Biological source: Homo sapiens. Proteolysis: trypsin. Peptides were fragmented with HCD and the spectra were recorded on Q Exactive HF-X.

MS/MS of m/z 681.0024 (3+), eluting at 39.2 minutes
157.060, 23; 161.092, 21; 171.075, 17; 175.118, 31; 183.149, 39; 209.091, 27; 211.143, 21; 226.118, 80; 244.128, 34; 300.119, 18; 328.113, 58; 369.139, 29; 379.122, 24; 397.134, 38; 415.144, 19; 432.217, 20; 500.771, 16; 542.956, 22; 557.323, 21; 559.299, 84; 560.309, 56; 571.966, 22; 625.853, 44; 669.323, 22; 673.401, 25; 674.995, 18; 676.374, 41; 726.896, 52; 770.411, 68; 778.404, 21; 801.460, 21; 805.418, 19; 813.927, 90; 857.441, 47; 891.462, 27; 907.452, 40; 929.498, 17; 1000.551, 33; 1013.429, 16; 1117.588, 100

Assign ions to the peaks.
175.118 (y1), 432.217 (y3), 560.309 (y4), 673.401 (y5), 801.460 (y6), 1000.551 (y8), 500.771 (y8(2+)), 557.323 (y9(2+)), 625.853 (y10(2+)), 676.374 (y11(2+)), 726.896 (y12(2+)), 770.411 (y13(2+)), 813.927 (y14(2+)), 857.441 (y15(2+)), 571.966 (y15(3+)), 328.113 (b3), 415.144 (b4), 805.418 (y14-NH3(2+)), 397.134 (b4-H2O), 300.119 (a3), 674.995 (parent-H2O(3+))

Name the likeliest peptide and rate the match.
(-17.03)-QDTSSSTTHLAQQLKQER
Reliability: confident